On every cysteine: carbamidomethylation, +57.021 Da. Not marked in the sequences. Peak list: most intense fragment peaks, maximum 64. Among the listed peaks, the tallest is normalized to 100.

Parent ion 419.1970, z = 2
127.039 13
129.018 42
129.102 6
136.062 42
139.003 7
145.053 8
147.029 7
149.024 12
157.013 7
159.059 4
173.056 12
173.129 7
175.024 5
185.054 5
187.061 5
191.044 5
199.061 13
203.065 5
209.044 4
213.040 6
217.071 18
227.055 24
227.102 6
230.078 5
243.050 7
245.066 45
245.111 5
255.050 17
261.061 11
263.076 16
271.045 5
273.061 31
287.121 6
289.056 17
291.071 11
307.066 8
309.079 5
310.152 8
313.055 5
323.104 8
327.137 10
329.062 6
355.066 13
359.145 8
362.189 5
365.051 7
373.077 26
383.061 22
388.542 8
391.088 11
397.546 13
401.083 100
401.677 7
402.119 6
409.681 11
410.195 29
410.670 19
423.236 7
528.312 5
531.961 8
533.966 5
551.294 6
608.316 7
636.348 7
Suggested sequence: DGGGGALGHP (90%)
PTMs: none; Backbone bonds with an ion: 5 of 9; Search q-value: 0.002; Protein: NADH dehydrogenase [ubiquinone] iron-sulfur protein 6, mitochondrial (NDUFS6, O75380); Position in protein: 88-97; Taxon: Homo sapiens; Order not fixed by the main ion series: D1-G2, G5-A6, G8-P10
Peak identities:
- y(3), 310.152
- y(4), 423.236
- y(6), 551.294
- y(7), 608.316
- b(2), 173.056
- b(3), 230.078
- precursor-H2O^2, 410.195

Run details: Sample origin: Homo sapiens. Undigested sample; no protease applied. Frag. method: HCD.